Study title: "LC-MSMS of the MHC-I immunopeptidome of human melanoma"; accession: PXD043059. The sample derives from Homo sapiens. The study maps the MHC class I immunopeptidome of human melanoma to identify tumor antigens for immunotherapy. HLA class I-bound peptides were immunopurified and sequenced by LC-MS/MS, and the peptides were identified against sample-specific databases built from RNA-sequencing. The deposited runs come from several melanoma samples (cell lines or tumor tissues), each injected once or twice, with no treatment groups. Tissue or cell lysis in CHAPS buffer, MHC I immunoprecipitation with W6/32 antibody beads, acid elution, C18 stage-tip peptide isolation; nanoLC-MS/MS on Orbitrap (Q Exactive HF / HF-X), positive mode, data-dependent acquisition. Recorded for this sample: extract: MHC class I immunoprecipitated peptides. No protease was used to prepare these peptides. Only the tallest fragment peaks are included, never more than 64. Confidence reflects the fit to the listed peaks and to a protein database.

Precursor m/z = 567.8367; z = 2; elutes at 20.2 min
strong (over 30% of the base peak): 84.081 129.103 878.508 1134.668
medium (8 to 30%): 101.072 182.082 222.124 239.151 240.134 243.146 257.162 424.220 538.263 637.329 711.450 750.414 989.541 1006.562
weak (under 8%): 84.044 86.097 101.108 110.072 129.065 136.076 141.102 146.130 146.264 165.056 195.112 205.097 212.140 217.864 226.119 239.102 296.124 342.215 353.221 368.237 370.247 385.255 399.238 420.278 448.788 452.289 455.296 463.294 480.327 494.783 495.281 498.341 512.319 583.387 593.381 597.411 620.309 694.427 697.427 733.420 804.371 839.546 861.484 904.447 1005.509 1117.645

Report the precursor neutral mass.
Multiplying (m/z − 1.00728) by 2 gives a neutral mass of 1133.659 Da.

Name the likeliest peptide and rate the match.
KQKLVNKGGY
Reliability: 0.99

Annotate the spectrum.
imm. K-NH3 = 84.081 | y8 = 878.508 | p = 1134.668 | b2-NH3 = 240.134 | y7 = 750.414 | b2-H2O = 239.151 | y5 = 538.263 | y6 = 637.329 | y4 = 424.220 | y1 = 182.082 | y9 = 1006.562 | b2 = 257.162 | NK internal = 243.146 | b6 = 711.450 | y9-NH3 = 989.541 | imm. Q = 101.072 | imm. Y = 136.076 | a1 = 101.108 | b5 = 597.411 | b6-NH3 = 694.427 | b4-H2O = 480.327 | y2 = 239.102 | y8-NH3 = 861.484 | y9-NH3++ = 495.281 | KLVN internal = 455.296 | b7 = 839.546 | QKL internal = 370.247 | b3 = 385.255 | b7++ = 420.278 | y6-NH3 = 620.309 | VNK internal = 342.215 | imm. Q-NH3 = 84.044 | imm. L/I = 86.097 | b4 = 498.341 | b8++ = 448.788 | y3 = 296.124 | VNKG internal = 399.238

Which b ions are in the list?
b2, b3, b4, b5, b6, b7 and b8.